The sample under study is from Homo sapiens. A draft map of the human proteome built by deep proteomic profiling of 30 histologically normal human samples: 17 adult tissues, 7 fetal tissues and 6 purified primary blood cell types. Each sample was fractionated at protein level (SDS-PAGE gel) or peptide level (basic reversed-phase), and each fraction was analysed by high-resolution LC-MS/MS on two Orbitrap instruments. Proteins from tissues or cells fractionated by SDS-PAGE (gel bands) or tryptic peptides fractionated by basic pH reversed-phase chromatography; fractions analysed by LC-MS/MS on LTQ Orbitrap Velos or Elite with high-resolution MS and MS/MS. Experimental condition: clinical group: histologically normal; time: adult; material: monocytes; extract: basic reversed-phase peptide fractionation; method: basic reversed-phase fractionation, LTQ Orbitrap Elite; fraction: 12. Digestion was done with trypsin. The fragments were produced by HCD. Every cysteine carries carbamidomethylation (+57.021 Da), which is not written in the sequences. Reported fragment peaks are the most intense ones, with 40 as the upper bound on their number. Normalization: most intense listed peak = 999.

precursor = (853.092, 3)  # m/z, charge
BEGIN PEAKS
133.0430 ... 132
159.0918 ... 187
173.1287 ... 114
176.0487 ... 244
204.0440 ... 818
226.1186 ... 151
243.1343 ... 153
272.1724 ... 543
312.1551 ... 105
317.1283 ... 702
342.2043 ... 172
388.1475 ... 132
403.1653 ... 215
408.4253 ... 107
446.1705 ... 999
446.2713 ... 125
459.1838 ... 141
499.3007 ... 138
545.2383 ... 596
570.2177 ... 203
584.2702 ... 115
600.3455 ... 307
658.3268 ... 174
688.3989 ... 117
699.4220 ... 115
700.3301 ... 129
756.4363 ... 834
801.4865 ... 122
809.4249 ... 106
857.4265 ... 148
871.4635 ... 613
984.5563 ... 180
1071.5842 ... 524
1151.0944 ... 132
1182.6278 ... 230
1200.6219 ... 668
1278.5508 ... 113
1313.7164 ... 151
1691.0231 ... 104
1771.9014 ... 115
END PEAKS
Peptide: [Carbamyl]-CLEVLQASDNAIESLDGVTNLPR (prob. 99%)
Molecular formula: C106H177N31O40S | Calculated monoisotopic mass: 2556.2490 Da | Bond coverage: 17 of 22 | Protein: Geranylgeranyl transferase type-2 subunit alpha (RABGGTA, Q92696) | Species: Homo sapiens | Measured neutral mass: 2556.254 Da | Order not shown by the fragments: S8-A11, N20-L21, P22-R23
Ion assignments:
- immonium C(cam), 133.0430
- a1, 176.0487
- b1, 204.0440
- internal LE, 243.1343
- y2, 272.1724
- b2, 317.1283
- internal LEV, 342.2043
- internal ASDN, 388.1475
- b3, 446.1705
- y4, 499.3007
- b4, 545.2383
- y5, 600.3455
- b5, 658.3268
- y6, 699.4220
- y7, 756.4363
- b7, 857.4265
- y8, 871.4635
- y9, 984.5563
- y10, 1071.5842
- y11-H2O, 1182.6278
- y11, 1200.6219
- y12, 1313.7164
- y17, 1771.9014